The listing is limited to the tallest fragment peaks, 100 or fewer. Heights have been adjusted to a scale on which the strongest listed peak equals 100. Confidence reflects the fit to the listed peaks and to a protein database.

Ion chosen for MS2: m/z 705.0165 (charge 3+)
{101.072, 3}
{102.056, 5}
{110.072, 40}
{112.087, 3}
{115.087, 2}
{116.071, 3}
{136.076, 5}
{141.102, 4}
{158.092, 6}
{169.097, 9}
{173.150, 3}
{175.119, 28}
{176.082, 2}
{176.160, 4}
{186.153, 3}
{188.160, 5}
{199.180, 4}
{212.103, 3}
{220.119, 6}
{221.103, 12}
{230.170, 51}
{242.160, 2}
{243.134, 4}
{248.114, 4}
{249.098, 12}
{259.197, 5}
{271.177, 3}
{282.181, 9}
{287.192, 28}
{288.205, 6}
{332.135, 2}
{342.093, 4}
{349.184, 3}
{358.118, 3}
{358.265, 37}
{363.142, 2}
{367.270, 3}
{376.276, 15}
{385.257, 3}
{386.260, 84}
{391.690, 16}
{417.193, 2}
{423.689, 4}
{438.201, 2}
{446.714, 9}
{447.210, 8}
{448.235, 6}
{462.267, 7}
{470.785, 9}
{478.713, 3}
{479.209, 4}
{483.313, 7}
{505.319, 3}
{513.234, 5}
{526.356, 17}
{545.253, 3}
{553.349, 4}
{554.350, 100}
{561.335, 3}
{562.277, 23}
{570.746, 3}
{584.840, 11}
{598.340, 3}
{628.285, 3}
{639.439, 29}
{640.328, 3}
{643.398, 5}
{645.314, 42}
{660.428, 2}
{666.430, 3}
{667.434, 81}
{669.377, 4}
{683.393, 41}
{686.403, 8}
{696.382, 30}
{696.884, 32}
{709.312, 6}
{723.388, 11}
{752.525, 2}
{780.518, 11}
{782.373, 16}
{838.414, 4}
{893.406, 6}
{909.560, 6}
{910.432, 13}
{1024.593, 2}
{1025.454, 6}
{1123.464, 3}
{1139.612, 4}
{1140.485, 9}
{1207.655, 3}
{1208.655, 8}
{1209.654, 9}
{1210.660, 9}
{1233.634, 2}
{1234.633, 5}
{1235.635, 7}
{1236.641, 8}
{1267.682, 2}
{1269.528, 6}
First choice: [TMT6plex]-GVPALIEN[Deamidated]DQHM[Oxidation]NC[Carbamidomethyl]IR (very likely)
Formula: C85[13C]4H146N25[15N]O29S2
Monoisotopic mass: 2112.0295 Da
Bonds covered: 15 of 15
Source protein: Glycogen debranching enzyme (Agl, F8VPN4)
Residues: 270-285
Measured neutral mass: 2112.028 Da
Stretches of unproven order: none
Fragment assignments: [(554.35, "b4"), (386.26, "b2"), (667.43, "b5"), (230.17, "tag ion"), (645.31, "y5-CH4SO"), (110.07, "H immonium"), (358.27, "a2"), (639.44, "a5"), (287.19, "b1"), (175.12, "y1"), (562.28, "y4"), (526.36, "a4"), (782.37, "y6-CH4SO"), (391.69, "y6-CH4SO²⁺"), (910.43, "y7-CH4SO"), (780.52, "b6"), (169.10, "internal PA"), (1140.49, "y9-CH4SO"), (282.18, "internal PAL"), (483.31, "b3"), (448.24, "y3"), (709.31, "y5"), (1025.45, "y8-CH4SO"), (909.56, "b7"), (288.21, "y2"), (1269.53, "y10-CH4SO"), (158.09, "y1-NH3"), (102.06, "E immonium"), (259.20, "a1"), (479.21, "y7-NH3²⁺"), (423.69, "y6²⁺"), (243.13, "internal IE"), (141.10, "internal PA-CO"), (1139.61, "b9"), (112.09, "R-NH3 immonium"), (545.25, "y4-NH3"), (101.07, "Q immonium"), (271.18, "y2-NH3"), (752.53, "a6"), (1267.68, "b10"), (1024.59, "b8")]

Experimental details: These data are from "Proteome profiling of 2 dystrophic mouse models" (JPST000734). The sample comes from Mus musculus. Experimental condition: strain: C57BL/6 background; material: tibialis anterior muscle; health: mixed: healthy and Duchenne muscular dystrophy models; time: 16 weeks of age; multiplexed genotypes: wild type, mdx, mdx52 (3 mice each); fraction: IEF fraction 45. Protease: trypsin. Run on Q Exactive, fragmented with HCD.